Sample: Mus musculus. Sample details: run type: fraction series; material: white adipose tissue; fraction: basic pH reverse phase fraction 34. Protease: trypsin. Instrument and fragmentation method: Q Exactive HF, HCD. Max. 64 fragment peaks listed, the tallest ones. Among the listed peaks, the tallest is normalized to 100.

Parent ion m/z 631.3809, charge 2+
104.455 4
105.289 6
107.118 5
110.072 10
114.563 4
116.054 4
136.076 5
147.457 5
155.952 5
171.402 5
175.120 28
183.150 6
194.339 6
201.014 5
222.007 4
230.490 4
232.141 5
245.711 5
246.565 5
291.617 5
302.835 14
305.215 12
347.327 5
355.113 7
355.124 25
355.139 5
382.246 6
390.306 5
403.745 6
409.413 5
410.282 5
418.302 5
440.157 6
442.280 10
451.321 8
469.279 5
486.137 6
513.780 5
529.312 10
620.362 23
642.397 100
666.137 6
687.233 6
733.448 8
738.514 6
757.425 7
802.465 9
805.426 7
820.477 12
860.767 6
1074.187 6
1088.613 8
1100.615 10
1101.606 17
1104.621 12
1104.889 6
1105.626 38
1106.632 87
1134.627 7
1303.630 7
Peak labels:
y1	175.120
y2	232.141
y4	442.280
y5	529.312
y6	642.397
y7	757.425
b1	418.302
b3	620.362
b4	733.448
b5	820.477
b5-H2O	802.465
a1	390.306
whole tag	305.215
First choice: [TMTpro]-LSDISPIGR
Conf.: very strong, 99%
Other candidates: n/a
Mods: a TMTpro tag on the N-terminus; Chemical formula: C49[13C]7H97N13[15N]2O17; Mass error: +8.7 ppm; Backbone bonds with an ion: 7 of 8; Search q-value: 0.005; Protein: Kinesin-like protein KIF1B (Kif1b, Q60575); Species: Mus musculus